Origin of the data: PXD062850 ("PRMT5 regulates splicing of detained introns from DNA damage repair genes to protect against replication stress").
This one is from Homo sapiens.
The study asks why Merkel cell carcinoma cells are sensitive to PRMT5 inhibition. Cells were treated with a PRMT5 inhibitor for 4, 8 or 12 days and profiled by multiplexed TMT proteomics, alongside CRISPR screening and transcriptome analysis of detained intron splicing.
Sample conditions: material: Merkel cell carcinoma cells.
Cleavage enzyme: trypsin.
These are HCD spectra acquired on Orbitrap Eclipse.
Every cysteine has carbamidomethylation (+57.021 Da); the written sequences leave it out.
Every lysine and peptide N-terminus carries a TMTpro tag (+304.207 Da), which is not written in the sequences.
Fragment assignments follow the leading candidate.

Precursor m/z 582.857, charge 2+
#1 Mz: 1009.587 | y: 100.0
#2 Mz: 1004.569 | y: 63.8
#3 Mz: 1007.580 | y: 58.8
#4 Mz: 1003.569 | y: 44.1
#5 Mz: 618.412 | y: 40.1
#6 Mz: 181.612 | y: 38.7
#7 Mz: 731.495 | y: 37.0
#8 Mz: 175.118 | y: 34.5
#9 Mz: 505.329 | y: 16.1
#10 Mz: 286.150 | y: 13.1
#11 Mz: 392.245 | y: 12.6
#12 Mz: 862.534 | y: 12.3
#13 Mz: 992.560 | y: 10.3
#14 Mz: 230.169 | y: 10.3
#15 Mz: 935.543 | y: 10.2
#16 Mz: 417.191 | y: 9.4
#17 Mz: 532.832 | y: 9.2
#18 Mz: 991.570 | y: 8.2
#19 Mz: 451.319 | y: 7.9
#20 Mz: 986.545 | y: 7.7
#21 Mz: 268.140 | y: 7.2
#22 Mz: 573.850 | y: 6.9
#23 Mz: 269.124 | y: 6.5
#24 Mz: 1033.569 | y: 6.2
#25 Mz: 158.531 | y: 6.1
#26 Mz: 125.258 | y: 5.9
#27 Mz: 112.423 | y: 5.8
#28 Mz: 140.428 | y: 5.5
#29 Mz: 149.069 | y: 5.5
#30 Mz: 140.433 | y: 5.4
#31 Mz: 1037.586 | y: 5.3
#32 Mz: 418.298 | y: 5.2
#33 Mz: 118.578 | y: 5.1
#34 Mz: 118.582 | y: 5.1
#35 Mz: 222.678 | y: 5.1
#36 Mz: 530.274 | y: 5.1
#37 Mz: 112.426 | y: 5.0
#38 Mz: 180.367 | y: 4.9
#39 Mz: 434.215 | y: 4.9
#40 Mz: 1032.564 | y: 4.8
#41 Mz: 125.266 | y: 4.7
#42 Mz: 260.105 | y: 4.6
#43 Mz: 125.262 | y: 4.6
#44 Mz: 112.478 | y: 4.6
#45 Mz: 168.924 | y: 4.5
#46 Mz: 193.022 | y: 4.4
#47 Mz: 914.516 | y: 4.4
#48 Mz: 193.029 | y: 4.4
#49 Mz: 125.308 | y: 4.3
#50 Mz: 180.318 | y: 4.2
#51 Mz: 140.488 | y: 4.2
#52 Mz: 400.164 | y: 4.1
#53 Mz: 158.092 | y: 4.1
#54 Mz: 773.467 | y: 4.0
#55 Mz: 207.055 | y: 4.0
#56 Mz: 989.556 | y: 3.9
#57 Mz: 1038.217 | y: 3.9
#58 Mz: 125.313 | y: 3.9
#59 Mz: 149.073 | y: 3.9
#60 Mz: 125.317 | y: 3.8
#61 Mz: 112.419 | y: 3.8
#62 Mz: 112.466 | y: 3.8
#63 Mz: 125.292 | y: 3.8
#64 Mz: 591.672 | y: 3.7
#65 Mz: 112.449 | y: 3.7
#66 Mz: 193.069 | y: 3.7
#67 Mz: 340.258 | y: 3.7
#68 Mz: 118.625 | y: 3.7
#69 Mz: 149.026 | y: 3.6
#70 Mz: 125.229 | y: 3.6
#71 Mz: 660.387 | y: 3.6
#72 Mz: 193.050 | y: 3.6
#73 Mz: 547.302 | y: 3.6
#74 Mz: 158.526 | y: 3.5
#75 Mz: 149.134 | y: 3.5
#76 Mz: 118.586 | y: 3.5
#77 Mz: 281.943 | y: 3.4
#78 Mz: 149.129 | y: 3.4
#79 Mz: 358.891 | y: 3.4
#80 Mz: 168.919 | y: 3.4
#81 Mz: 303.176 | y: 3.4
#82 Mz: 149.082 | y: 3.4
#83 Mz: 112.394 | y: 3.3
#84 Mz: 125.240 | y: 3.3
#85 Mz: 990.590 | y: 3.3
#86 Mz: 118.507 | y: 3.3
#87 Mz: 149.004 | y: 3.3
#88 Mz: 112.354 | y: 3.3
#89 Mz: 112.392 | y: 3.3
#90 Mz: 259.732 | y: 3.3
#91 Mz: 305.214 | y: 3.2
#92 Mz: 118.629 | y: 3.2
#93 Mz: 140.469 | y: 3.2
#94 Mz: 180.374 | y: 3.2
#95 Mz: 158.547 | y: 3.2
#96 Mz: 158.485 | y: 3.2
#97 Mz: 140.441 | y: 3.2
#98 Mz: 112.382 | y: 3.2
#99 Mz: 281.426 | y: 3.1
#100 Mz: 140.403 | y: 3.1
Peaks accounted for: y1+ +R = 175.118, y2+ +Q = 303.176, y3+ +M = 434.215, y4+ +L = 547.302, y5+ +L = 660.387, y6+ +L = 773.467, b1+ +S = 392.245, b2+ +L = 505.329, b3+ +L = 618.412, b4+ +L = 731.495, b5+ +M = 862.534, b6+ +Q = 990.590, y1-NH3+ = 158.092, y2-NH3+ = 286.150, y3-NH3+ = 417.191, y4-NH3+ = 530.274, p-H2O++ = 573.850, internal LLL = 340.258, intact tag = 305.214
Proposed peptides:
1. SLLLMQR: 0.99
Theoretical neutral mass: 1163.7021 Da
Matched intensity: 25%
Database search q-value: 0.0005
Neutral mass: 1163.699 Da
Order not shown by the fragments: none